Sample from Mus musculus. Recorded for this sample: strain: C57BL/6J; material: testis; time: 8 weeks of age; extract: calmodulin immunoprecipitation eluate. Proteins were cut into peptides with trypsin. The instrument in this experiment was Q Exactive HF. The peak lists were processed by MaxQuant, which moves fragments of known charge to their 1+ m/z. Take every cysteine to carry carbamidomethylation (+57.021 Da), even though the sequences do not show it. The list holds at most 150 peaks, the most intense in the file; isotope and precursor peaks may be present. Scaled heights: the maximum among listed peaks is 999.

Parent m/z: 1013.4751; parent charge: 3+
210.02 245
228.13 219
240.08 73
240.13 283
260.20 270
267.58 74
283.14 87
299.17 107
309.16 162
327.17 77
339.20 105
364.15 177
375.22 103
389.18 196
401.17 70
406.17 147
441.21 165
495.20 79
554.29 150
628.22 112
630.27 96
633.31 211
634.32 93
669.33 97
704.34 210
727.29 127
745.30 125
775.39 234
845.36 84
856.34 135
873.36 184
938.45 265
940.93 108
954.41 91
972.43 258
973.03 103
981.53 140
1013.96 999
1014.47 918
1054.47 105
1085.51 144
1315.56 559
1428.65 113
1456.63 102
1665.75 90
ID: VQDDDATQVVVPAASNLDDFYAAEEDIK
Estimated confidence: high, 90%
Also possible: none found
Elemental formula: C131H200N32O51
Monoisotopic mass: 3037.4040 Da
Bonds covered: 13 of 27
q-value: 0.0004
Source protein: Pericentriolar material 1 protein (Pcm1, Q9R0L6)
Species: Mus musculus
Precursor neutral mass: 3037.403 Da
Peaks accounted for:
mz,ion
228.13,b2
240.13,int(PAA)
260.20,y2
327.17,int(PAAS)
339.20,int(VPAA)
375.22,y3
401.17,int(AAEE)
554.29,int(PAASNL)
633.31,y5
704.34,y6
727.29,b7-H2O
745.30,b7
775.39,y7
856.34,b8-NH3
873.36,b8
938.45,y8
954.41,b9-H2O
972.43,b9
1054.47,b10-NH3
1085.51,y9
1315.56,y11
1428.65,y12